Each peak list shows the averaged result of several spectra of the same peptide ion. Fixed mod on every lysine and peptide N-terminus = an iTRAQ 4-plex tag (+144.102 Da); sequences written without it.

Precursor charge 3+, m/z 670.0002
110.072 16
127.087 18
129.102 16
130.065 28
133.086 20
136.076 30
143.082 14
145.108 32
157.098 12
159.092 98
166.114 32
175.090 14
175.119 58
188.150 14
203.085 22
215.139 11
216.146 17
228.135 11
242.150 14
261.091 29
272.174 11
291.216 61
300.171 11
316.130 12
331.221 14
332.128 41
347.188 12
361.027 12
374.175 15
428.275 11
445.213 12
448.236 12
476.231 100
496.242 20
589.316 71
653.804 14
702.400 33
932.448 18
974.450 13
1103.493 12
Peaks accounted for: {"y1 +R": 175.12, "y2 +R": 331.22, "y2++": 166.11, "y8++": 496.24, "y10++ +WE": 653.80, "b1 +A": 216.15, "b2 +M": 347.19, "b3 +E": 476.23, "b4 +I": 589.32, "b5 +I": 702.40, "y8-NH3": 974.45, "y9-NH3": 1103.49, "a1": 188.15, "a3": 448.24, "internal-ME": 261.09, "internal-IW-CO": 272.17, "internal-IW": 300.17, "internal-WE": 316.13, "internal-MEI": 374.18, "imm(W)": 159.09, "whole tag": 145.11}
Putative IDs: {"AMEIIWEATMNNERR": 0.99}
Modifications: only the fixed ones
Theoretical neutral mass: 2006.9788 Da
Intensity explained: 62%
Backbone bonds with an ion: 8 of 14
Order not shown by the fragments: W6-E7, A8-E13

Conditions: The sample derives from Plasmodium falciparum. The method of fragmentation was HCD.